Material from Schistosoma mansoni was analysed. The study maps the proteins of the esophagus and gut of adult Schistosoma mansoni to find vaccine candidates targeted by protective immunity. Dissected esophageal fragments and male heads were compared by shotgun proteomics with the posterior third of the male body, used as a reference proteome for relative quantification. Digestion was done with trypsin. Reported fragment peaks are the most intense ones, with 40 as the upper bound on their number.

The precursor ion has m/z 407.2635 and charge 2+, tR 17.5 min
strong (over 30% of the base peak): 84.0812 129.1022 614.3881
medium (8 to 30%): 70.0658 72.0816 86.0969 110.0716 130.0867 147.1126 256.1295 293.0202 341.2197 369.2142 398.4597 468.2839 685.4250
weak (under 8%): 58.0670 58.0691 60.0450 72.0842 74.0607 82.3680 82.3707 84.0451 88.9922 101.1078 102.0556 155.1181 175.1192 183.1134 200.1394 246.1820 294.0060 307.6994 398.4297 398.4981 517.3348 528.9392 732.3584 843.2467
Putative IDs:
1. KAPGTIVK (99%)
PTMs: none; Calculated mass: 812.5120 Da; Precursor error: +0.6 ppm; Cleavages seen: 5 of 7; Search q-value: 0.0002; Precursor neutral mass: 812.512 Da
Identified fragments: 147.11 [y1], 246.18 [y2], 517.33 [y5], 614.39 [y6], 307.70 [y6 2+], 685.43 [y7], 200.14 [b2], 129.10 [y1-H2O], 130.09 [y1-NH3], 183.11 [b2-NH3], 101.11 [a1], 256.13 [internal PGT], 369.21 [internal PGTI], 468.28 [internal PGTIV], 70.07 [P immonium], 72.08 [V immonium], 74.06 [T immonium], 84.08 [K-NH3 immonium], 86.10 [L/I immonium]